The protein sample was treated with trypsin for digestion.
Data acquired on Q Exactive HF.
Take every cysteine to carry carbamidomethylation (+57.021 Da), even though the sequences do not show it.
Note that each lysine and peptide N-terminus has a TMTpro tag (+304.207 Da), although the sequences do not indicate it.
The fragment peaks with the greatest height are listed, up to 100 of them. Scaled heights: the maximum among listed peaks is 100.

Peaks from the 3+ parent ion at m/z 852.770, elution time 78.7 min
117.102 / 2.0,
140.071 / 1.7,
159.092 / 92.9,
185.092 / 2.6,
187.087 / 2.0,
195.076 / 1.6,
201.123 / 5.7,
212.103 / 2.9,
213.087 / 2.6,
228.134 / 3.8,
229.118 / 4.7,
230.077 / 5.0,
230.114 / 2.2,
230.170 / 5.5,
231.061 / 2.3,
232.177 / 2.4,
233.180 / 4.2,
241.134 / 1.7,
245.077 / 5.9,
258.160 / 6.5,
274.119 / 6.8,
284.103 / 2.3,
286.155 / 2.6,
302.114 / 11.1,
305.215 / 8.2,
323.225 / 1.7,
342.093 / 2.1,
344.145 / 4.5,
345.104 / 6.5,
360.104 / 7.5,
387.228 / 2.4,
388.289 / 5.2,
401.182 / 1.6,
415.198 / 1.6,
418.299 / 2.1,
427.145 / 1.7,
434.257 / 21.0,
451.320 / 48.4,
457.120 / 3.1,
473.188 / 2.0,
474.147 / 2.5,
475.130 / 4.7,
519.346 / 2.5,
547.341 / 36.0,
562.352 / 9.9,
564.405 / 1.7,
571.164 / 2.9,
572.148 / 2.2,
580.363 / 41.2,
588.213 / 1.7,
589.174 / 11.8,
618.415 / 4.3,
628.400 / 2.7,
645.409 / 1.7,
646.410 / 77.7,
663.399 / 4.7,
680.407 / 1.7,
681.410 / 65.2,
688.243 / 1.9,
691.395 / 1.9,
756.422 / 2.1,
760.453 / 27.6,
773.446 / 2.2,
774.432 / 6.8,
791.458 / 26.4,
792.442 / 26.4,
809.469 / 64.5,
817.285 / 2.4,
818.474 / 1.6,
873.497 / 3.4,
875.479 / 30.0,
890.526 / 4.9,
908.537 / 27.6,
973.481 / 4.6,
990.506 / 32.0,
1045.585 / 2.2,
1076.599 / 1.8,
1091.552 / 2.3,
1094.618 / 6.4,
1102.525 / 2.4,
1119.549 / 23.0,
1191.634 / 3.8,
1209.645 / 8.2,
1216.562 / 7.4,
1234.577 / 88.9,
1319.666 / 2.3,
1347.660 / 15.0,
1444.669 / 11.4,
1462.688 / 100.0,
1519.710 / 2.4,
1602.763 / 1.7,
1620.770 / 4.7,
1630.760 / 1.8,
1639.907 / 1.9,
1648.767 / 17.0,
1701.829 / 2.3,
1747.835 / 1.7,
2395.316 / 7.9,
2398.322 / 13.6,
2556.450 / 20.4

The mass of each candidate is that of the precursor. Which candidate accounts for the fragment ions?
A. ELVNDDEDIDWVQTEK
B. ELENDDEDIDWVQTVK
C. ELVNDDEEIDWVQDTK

A
Matched b and y ions by option: 19 for A, 3 for B and 8 for C.

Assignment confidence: high
Annotated peaks:
  451.32 y1
  580.36 y2
  681.41 y3
  809.47 y4
  908.54 y5
  1094.62 y6
  1209.65 y7
  434.26 b1
  547.34 b2
  646.41 b3
  760.45 b4
  875.48 b5
  990.51 b6
  1119.55 b7
  1234.58 b8
  1347.66 b9
  1462.69 b10
  1648.77 b11
  1747.84 b12
  562.35 y2-H2O
  663.40 y3-H2O
  791.46 y4-H2O
  792.44 y4-NH3
  890.53 y5-H2O
  1076.60 y6-H2O
  1191.63 y7-H2O
  628.40 b3-H2O
  973.48 b6-NH3
  1102.53 b7-NH3
  1216.56 b8-H2O
  1444.67 b10-H2O
  1630.76 b11-H2O
  519.35 a2
  618.42 a3
  1091.55 a7
  1319.67 a9
  1620.77 a11
  201.12 int. DI-CO
  212.10 int. QT-H2O
  228.13 int. VQ
  229.12 int. DI
  230.08 int. ND
  230.11 int. QT
  231.06 int. DD
  245.08 int. DE
  258.16 int. WV-CO
  274.12 int. DW-CO
  286.16 int. WV
  302.11 int. DW
  342.09 int. DDE-H2O
  344.15 int. DID
  345.10 int. NDD
  360.10 int. DDE
  401.18 int. DWV
  415.20 int. IDW
  473.19 int. DEDI
  474.15 int. NDDE
  475.13 int. DDED
  159.09 imm. W
  305.22 intact tag